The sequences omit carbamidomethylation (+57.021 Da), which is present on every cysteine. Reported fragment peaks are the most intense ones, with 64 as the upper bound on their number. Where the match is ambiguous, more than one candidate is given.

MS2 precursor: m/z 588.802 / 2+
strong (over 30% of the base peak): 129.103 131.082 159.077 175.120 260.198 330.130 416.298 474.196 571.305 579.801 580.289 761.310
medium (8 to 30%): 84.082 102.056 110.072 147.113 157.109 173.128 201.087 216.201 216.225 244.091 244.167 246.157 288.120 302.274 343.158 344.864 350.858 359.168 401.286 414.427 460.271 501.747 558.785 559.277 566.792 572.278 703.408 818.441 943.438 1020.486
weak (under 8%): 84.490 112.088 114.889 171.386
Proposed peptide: RSDDTADKLR, probability 0.99
Mods: none
Molecular formula: C46H81N17O19
Calculated mass: 1175.5895 Da
Explained intensity: 48%
Bond coverage: 6 of 9
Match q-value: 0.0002
Source protein: Adenylate kinase (adenylate, D7FV44)
Location: 182-191
Protein's organism: Ectocarpus siliculosus
Observed mass: 1175.589 Da
Order not fixed by the main ion series: S2-D3, A6-D7, K8-L9
Explained peaks: Imm-K-NH3 84.082, Imm-R-NH3 112.088, y1-H2O 157.109, y1 175.120, b5^2+ 288.120, b3 359.168, y3 416.298, b4 474.196, b9^2+ 501.747, p-H2O^2+ 579.801, p-NH3^2+ 580.289, y6 703.408, b7 761.310, y7 818.441, y9 1020.486

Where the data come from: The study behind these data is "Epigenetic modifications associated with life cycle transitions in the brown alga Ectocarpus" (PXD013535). Sample species: Ectocarpus siliculosus. Experimental condition: strain: Ec32; material: histones from isolated nuclei; extract: acid-extracted histones, SDS-PAGE gel band, protease digest. The protease here was trypsin. Spectra from Q Exactive HF-X, fragmentation method HCD.